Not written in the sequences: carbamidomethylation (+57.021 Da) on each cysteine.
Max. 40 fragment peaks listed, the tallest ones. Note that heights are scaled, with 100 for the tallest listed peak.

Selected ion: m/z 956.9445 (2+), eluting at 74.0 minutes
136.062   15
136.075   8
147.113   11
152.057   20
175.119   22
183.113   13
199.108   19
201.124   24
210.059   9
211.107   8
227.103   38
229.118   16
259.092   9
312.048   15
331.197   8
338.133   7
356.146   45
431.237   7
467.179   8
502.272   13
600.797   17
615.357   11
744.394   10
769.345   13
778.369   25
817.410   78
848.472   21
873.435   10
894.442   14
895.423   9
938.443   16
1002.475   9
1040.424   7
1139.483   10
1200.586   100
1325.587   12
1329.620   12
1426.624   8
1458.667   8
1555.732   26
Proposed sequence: EVEPEEPTEEELAQQR
Confidence in the match: 99%
PTMs: none
Matched intensity: 62%
Backbone bonds with an ion: 12 of 15
Protein's organism: Caenorhabditis elegans
Observed mass: 1911.874 Da
Ion assignments:
1200.586: y10
356.146: int(EPE)
227.103: int(EP)
1555.732: y13
778.369: y13(2+)
201.124: a2
175.119: y1
199.108: int(PT)
600.797: y10(2+)
229.118: b2
502.272: y4
769.345: y13-H2O(2+)
1329.620: y11
615.357: y5
873.435: y7
744.394: y6
259.092: int(EE)
1002.475: y8
1458.667: y12
211.107: b2-H2O
338.133: int(EPE-H2O)
431.237: y3
1040.424: b9

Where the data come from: The study covers Caenorhabditis elegans and Homo sapiens. The enzyme used for digestion was trypsin. The instrument was Q Exactive HF, and the fragmentation method was HCD.